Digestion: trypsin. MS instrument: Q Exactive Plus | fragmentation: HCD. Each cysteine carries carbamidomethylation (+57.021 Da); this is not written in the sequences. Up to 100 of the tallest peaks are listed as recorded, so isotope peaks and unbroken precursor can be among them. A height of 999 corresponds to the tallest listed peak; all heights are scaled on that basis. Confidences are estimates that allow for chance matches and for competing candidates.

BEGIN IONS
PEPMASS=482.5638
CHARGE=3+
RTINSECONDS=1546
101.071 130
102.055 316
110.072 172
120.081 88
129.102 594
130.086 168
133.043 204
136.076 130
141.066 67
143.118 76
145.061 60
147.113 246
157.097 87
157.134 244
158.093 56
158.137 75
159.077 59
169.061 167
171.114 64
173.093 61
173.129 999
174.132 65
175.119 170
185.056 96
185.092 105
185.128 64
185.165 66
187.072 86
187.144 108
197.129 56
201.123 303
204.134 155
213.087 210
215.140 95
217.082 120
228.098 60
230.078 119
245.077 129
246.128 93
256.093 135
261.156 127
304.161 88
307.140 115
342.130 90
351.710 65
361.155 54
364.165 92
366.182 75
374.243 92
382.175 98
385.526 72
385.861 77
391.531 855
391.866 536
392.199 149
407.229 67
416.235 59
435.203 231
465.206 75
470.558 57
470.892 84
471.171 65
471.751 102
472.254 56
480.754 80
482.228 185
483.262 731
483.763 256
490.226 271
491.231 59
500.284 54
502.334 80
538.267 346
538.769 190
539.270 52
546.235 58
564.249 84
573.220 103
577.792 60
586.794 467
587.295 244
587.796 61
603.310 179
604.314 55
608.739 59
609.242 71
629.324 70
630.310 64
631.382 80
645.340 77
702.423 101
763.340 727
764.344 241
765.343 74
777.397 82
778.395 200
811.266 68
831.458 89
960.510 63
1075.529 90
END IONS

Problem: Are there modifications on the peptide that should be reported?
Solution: No modification to report.

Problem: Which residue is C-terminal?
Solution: Lysine, K.

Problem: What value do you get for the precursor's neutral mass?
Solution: A neutral mass of 1444.670 Da follows from (m/z − 1.00728) × 3.

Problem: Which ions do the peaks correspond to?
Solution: y1 +K (147.113), y2 +N (261.156), y3 +L (374.243), y4 +K (502.334), y5 +E (631.382), y6 +A (702.423), y6(2+) (351.710), y7 +E (831.458), y7(2+) (416.235), y8 +E (960.510), y8(2+) (480.754), y9 +D (1075.529), y9(2+) (538.267), y10(2+) +P (586.794), y10(3+) (391.531), y11(2+) +S (630.310), b2 +EG (187.072), y1-H2O (129.102), y1-NH3 (130.086), y7-H2O(2+) (407.229), y8-H2O(2+) (471.751), y10-H2O(2+) (577.792), b2-H2O (169.061), b3-H2O (256.093), a1 (102.055), a2 (159.077), PDE internal (342.130), PDEE internal (471.171), y10(3+) isotope (391.866), y10(3+) 2nd isotope (392.199), y8-H2O(2+) isotope (472.254), y9(2+) isotope (538.769), y9(2+) 2nd isotope (539.270), y10(2+) isotope (587.295), y10(2+) 2nd isotope (587.796)

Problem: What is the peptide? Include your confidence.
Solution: EGSPDEEAEKLNK, probability 99%